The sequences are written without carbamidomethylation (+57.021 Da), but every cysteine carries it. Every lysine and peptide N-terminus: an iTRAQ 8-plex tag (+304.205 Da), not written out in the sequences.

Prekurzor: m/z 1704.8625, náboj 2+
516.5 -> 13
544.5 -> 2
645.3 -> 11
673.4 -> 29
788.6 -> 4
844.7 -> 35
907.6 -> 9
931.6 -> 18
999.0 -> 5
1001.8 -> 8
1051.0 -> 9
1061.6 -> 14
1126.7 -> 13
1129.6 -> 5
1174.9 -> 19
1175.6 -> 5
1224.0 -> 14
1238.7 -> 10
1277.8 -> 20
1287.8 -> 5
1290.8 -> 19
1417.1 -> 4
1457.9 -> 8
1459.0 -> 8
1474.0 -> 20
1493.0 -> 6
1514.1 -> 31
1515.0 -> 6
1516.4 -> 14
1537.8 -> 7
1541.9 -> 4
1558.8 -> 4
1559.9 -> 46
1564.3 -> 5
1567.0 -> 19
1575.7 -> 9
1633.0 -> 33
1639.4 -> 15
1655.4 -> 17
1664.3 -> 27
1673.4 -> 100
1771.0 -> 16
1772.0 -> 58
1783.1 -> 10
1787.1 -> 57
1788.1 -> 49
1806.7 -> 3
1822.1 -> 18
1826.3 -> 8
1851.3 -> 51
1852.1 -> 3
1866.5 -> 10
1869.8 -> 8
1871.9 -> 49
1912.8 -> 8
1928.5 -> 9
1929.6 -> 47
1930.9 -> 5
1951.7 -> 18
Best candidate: M[Oxidation]GVEAVM[Oxidation]ALLEGTPDTPACVVSLSGNQAVR [strong, 90%]
Modified residues: oxidation on M1 and oxidation on M7
Chemical formula: C136[13C]7H242N39[15N]O49S3
Mass error: +1.8 ppm
Explained intensity: 21%
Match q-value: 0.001
Source protein: ATP-dependent 6-phosphofructokinase (Pfkm, A0A0G2KBC7)
Residues: 387-416
Peaks accounted for:
| m/z | ion |
|---|---|
| 844.7 | y8 |
| 931.6 | y9 |
| 1129.6 | y11 |
| 1457.9 | y14 |
| 1558.8 | y15 |
| 1771.0 | y17 |
| 1871.9 | y18 |
| 907.6 | b6 |
| 1238.7 | b9 |
| 1537.8 | b12 |
| 1851.3 | b15 |
| 1541.9 | y15-NH3 |
| 1459.0 | y14 M+1 |
| 1852.1 | b15 M+1 |

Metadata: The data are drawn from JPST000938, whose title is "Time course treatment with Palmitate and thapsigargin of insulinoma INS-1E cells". Origin (species): Rattus rattus. Cleavage enzyme: trypsin. Tandem mass spectra were obtained on LTQ Orbitrap Velos by means of CID fragmentation. Fragment tolerance: 0.5 m/z.